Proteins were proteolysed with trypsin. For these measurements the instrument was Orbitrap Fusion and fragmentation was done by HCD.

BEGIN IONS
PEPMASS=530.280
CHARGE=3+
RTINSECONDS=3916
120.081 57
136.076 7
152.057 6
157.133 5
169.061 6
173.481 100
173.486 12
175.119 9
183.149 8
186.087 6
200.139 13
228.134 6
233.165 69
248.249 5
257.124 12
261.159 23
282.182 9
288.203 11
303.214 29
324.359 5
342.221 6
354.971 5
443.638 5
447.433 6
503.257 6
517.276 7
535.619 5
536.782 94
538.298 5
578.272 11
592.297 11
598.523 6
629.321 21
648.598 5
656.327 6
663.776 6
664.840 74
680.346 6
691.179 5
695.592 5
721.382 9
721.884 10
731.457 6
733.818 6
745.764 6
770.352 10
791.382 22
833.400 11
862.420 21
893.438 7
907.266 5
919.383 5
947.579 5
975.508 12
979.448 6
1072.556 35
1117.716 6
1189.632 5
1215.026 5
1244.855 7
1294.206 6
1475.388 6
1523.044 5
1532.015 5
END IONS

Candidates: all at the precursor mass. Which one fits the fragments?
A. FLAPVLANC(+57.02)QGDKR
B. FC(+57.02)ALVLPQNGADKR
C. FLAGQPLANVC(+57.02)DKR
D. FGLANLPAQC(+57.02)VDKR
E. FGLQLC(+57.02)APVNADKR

C, i.e. FLAGQPLANVC(+57.02)DKR.

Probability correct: 99%
Assignments: 175.119 -> y(1); 303.214 -> y(2); 578.272 -> y(4); 791.382 -> y(6); 862.420 -> y(7); 975.508 -> y(8); 1072.556 -> y(9); 536.782 -> y(9)++; 629.321 -> y(11)++; 664.840 -> y(12)++; 721.382 -> y(13)++; 261.159 -> b(2); 517.276 -> b(5); 592.297 -> y(10)-NH3++; 656.327 -> y(12)-NH3++; 233.165 -> a(2); 186.087 -> int. GQ; 257.124 -> int. AGQ; 282.182 -> int. PLA; 120.081 -> imm(F); 721.884 -> y(13)++ iso1